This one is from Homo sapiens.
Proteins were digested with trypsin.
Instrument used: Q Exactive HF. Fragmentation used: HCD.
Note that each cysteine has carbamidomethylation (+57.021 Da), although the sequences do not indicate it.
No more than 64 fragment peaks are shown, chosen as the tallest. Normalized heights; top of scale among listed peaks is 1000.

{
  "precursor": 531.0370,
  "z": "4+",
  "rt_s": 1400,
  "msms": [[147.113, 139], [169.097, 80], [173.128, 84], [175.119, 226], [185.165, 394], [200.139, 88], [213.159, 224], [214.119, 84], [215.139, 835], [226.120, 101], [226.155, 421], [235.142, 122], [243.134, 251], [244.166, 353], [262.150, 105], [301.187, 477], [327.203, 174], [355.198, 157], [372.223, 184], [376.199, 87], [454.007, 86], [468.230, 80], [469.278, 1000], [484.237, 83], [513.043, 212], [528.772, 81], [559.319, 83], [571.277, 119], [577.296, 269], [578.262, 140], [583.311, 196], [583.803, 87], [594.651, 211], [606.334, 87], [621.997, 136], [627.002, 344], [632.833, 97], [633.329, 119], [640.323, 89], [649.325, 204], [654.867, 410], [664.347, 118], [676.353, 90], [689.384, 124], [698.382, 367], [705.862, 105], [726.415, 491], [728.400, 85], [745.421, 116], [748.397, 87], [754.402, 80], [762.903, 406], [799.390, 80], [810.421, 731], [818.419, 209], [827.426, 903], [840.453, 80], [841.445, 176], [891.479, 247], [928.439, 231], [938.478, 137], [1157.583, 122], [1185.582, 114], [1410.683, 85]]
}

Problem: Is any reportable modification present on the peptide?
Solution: Yep: deamidation on N12.

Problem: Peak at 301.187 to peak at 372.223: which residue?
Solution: Gap 71.036: alanine (A), residue mass 71.037.

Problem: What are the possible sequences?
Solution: LEPKEESPTRIN[+0.9840]GSIPAGPK
Match confidence: 0.98

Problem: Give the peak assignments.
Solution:
- y1, 147.113
- int PA, 169.097
- a2, 215.139
- int PAG, 226.120
- y2-H2O, 226.155
- y5²⁺, 235.142
- b2, 243.134
- y2, 244.166
- y3, 301.187
- y4-NH3, 355.198
- y4, 372.223
- y5, 469.278
- int EPKE, 484.237
- y17³⁺, 594.651
- y12²⁺, 606.334
- y18³⁺, 627.002
- y13²⁺, 654.867
- y14-H2O²⁺, 689.384
- y14²⁺, 698.382
- y8, 726.415
- y15²⁺, 762.903
- b15-NH3²⁺, 818.419
- y16²⁺, 827.426
- y9, 841.445
- y17²⁺, 891.479